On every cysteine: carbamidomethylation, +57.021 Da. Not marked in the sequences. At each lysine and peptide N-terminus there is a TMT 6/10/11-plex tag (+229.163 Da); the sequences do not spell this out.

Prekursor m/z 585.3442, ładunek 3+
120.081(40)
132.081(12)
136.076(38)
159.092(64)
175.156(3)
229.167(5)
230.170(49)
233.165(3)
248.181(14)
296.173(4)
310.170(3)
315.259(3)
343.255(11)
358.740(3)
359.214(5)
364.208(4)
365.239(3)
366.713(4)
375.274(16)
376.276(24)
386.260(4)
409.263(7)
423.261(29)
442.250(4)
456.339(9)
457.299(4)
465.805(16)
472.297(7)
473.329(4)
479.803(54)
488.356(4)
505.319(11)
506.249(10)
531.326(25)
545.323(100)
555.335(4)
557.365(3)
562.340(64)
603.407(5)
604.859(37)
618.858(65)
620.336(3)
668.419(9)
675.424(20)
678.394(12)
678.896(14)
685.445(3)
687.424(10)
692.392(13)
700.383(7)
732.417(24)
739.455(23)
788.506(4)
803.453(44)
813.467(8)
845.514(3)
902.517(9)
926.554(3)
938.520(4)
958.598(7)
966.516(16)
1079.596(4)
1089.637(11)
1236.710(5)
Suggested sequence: M[Oxidation]ELLAYLLGEK
Estimated confidence: very high, 99%
PTMs: oxidation on M1 | Molecular formula: C75[13C]8H138N14[15N]2O22S | Theoretical neutral mass: 1753.0101 Da | Explained intensity: 35% | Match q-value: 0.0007 | Source protein: Glutathione S-transferase kappa 1 (Gstk1, P24473) | Position in protein: 203-213 | Species: Rattus norvegicus
Ion assignments: 136.08 imm Y; 230.17 whole tag; 376.28 y1; 442.25 b2-64; 505.32 y2; 506.25 b2; 555.34 b3-64; 562.34 y3; 668.42 b4-64; 675.42 y4; 732.42 b4; 739.46 b5-64; 788.51 y5; 803.45 b5; 902.52 b6-64; 938.52 a6; 966.52 b6; 1079.60 b7

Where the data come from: The biological source of the sample is Rattus norvegicus. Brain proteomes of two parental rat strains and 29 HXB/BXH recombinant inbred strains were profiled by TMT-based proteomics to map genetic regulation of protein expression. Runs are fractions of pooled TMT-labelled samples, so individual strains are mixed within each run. Sample conditions: material: whole brain. Enzyme: trypsin. Instrument and fragmentation method: Orbitrap Fusion, HCD.